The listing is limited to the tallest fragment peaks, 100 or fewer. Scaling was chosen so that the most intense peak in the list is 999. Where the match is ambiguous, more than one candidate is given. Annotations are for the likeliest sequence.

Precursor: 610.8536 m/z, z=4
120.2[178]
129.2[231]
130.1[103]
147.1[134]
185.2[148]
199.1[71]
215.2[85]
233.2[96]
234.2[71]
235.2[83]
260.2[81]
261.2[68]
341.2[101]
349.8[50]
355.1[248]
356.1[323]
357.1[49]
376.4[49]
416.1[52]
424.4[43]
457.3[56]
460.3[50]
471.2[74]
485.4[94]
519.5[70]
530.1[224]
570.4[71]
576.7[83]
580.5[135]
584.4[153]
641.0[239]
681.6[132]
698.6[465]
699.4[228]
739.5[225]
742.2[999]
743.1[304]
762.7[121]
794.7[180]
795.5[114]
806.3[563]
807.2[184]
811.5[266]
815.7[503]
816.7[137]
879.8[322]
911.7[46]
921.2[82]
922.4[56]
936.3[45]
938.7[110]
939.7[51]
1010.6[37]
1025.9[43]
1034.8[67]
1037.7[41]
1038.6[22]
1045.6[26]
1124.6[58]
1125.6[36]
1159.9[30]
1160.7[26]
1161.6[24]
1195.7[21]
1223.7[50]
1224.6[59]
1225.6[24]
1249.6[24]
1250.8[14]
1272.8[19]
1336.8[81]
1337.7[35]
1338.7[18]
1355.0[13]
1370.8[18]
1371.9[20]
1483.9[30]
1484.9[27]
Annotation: 120.2 is immonium F; 129.2 is y1-H2O+; 147.1 is y1+; 260.2 is y2+; 341.2 is b3+ or y3-H2O+; 349.8 is b7++; 457.3 is a5+; 485.4 is b5+; 519.5 is y9++; 576.7 is y10++; 584.4 is b6+; 641.0 is y11++; 698.6 is y12++ or b7+; 742.2 is y13++; 811.5 is b8+; 815.7 is y14++; 938.7 is y8+; 939.7 is y8+ iso1; 1037.7 is y9+; 1038.6 is y9+ iso1; 1045.6 is b10+
Likeliest peptide: KLVGSVNLFSDENVPRLVNVLK
Conf.: 99%
Runners-up: none found
Modified residues: none
Molecular formula: C110H186N30O32
Organism: Homo sapiens
Order not fixed by the main ion series: K1-S5, P15-V20

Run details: The sample was prepared from Homo sapiens. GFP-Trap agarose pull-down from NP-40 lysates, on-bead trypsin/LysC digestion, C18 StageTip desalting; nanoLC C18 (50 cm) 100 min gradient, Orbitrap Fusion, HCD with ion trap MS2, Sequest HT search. Recorded for this sample: strain: HEK293T; material: cells; extract: GFP-Trap immunoprecipitate, on-bead tryptic digest. Proteolytic enzyme: trypsin. Instrument: Orbitrap Fusion, HCD. Fragment m/z values are accurate only to about 0.5.